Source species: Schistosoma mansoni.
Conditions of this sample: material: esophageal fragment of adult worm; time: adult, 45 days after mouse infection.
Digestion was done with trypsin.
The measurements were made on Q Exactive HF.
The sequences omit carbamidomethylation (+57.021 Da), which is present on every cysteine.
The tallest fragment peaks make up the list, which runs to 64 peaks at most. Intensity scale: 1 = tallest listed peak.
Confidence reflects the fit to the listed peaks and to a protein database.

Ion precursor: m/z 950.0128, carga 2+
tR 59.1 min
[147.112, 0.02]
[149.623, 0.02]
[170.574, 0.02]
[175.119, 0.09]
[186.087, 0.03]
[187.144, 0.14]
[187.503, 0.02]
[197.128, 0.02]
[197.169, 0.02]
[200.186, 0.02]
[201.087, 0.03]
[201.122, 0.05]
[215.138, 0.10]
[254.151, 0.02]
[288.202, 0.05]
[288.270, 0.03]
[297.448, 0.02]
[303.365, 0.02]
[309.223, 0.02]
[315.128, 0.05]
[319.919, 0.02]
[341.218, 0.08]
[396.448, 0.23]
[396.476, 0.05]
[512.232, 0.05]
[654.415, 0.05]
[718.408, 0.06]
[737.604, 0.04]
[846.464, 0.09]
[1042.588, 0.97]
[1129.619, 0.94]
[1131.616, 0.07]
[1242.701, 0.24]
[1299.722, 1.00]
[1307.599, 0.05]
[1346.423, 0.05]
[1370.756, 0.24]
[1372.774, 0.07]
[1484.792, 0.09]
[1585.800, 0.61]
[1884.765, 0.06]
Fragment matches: y1 175.119, y2 288.202, y6 718.408, y7 846.464, y9 1042.588, y10 1129.619, y11 1242.701, y12 1299.722, y13 1370.756, y14 1484.792, b2 215.138, b2-H2O 197.128, b5-NH3 512.232, a2 187.144, internal NA 186.087, internal AE 201.087, internal LS 201.122, internal AEN 315.128
Ranking:
1) TLAENAGLSPVQTVTELR [almost certain]
Theoretical neutral mass: 1898.0109 Da | Cleavages seen: 11 of 17 | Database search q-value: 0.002 | Observed mass: 1898.011 Da | Order not fixed by the main ion series: T1-L2, A3-E4, P10-V11, T13-E16